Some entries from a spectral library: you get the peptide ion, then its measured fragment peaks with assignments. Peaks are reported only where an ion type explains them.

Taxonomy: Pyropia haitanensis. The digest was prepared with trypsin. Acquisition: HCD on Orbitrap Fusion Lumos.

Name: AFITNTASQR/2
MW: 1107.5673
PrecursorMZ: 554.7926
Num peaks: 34
120.081 19 Imm-F
175.119 7 y1
187.144 4 int. IT-CO
191.118 47 a2
197.128 1 int. IT-H2O
215.139 7 int. IT
216.098 4 int. TN
219.113 38 b2
286.147 2 y2-NH3
303.177 2 y2
329.664 2 y6-H2O²⁺
332.196 4 b3
362.210 2 int. FIT
373.183 2 y3-NH3
380.190 2 y7-H2O²⁺
380.684 1 y7-NH3²⁺
390.209 9 y3
433.243 2 b4
436.735 3 y8-H2O²⁺
461.247 14 y4
544.281 3 y5-H2O
545.269 3 y5-NH3
545.786 5 precursor-H2O²⁺
562.295 18 y5
658.326 4 y6-H2O
659.313 7 y6-NH3
676.337 41 y6
759.370 9 y7-H2O
760.361 13 y7-NH3
777.384 100 y7
872.459 5 y8-H2O
873.442 6 y8-NH3
890.467 41 y8
934.468 2 b9
Posterior probability: 99%

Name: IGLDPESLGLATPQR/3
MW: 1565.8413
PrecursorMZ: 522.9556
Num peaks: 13
175.119 39 y1
200.619 20 y3²⁺
277.655 17 y5-H2O²⁺
399.225 18 b4
400.231 57 y3
501.275 50 y4
554.295 20 y5-H2O
572.318 100 y5
685.401 16 y6
694.333 15 b7-H2O
712.346 34 b7
742.418 82 y7
882.444 32 b9
Posterior probability: 99%

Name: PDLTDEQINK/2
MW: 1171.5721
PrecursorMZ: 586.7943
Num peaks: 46
129.102 19 y1-H2O
130.086 5 y1-NH3
147.113 11 y1
185.092 38 a2
201.124 4 int. DL-CO
213.087 100 b2
217.083 4 int. TD
229.119 3 int. DL
243.145 4 y2-H2O
244.130 8 y2-NH3
245.077 5 int. DE
258.109 5 int. EQ
261.157 37 y2
298.177 3 a3
326.173 22 b3
330.168 4 int. DLT
346.126 5 int. TDE
373.137 11 int. DEQ
374.242 18 y3
409.209 8 b4-H2O
427.218 8 b4
445.196 3 int. DLTD
459.210 4 int. LTDE
474.185 15 int. TDEQ
484.291 3 y4-H2O
485.274 7 y4-NH3
502.300 10 y4
524.237 7 b5-H2O
542.247 16 b5
577.792 4 precursor-H2O²⁺
613.331 4 y5-H2O
631.344 20 y5
653.277 5 b6-H2O
671.292 7 b6
746.369 26 y6
781.340 6 b7-H2O
799.348 15 b7
829.406 3 y7-H2O
830.391 3 y7-NH3
847.418 52 y7
912.432 3 b8
943.484 3 y8-NH3
960.500 42 y8
1057.515 4 y9-H2O
1058.505 7 y9-NH3
1075.528 52 y9
Posterior probability: 99%

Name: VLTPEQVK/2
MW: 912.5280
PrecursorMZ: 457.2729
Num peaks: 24
129.102 8 y1-H2O
130.086 4 y1-NH3
147.112 8 y1
185.165 100 a2
187.144 4 int. LT-CO
199.109 7 int. TP
213.160 51 b2
215.140 7 int. LT
227.104 6 int. PE
246.184 7 y2
300.672 26 y5²⁺
314.208 8 b3
342.189 9 y6-H2O²⁺
355.163 34 int. PEQ
357.212 10 y3-NH3
374.241 13 y3
398.732 6 y7-H2O²⁺
454.233 12 int. PEQV
503.287 13 y4
600.339 79 y5
683.380 8 y6-H2O
701.386 72 y6
796.457 6 y7-H2O
814.473 13 y7
Posterior probability: 99%

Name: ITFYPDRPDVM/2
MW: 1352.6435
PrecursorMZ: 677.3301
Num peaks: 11
120.080 27 Imm-F
136.075 20 Imm-Y
150.057 5 y1
187.142 11 a2
197.127 16 b2-H2O
215.140 8 b2
344.196 21 b3-H2O
829.390 100 y7
992.457 38 y8
1139.525 40 y9
1240.564 10 y10
Posterior probability: 99%